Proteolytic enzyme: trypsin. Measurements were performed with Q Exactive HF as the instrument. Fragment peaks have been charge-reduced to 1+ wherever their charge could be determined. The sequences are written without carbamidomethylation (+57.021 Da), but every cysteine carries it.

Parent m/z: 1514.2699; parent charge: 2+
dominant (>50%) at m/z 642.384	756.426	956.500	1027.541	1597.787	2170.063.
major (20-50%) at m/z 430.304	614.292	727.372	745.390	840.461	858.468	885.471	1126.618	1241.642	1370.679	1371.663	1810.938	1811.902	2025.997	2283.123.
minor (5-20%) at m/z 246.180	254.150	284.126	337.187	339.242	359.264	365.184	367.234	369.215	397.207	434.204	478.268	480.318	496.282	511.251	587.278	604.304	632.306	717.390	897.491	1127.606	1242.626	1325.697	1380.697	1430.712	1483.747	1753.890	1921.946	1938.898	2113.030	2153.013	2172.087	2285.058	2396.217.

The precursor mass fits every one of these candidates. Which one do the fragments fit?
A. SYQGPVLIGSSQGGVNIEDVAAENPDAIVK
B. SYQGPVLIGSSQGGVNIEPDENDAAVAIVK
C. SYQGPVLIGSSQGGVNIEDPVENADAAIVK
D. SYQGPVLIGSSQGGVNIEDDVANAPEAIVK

A
Totals of matched b and y ions: 24 for A, 18 for B, 19 for C and 19 for D.

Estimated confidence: 99%
Fragment ions: 246.18 is y2, 359.26 is y3, 430.30 is y4, 642.38 is y6, 756.43 is y7, 885.47 is y8, 956.50 is y9, 1027.54 is y10, 1126.62 is y11, 1241.64 is y12, 1370.68 is y13, 1483.75 is y14, 1597.79 is y15, 1753.89 is y17, 1810.94 is y18, 2026.00 is y20, 2113.03 is y21, 2170.06 is y22, 2283.12 is y23, 2396.22 is y24, 632.31 is b6, 745.39 is b7, 858.47 is b8, 1430.71 is b15, 1921.95 is y19-NH3, 2153.01 is y22-NH3, 1380.70 is y28-NH3^2, 614.29 is b6-H2O, 727.37 is b7-H2O, 840.46 is b8-H2O, 897.49 is b9-H2O, 604.30 is a6, 717.39 is a7, 254.15 is internal-GPV, 284.13 is internal-PDA, 367.23 is internal-GPVL, 397.21 is internal-PDAI, 480.32 is internal-PVLIG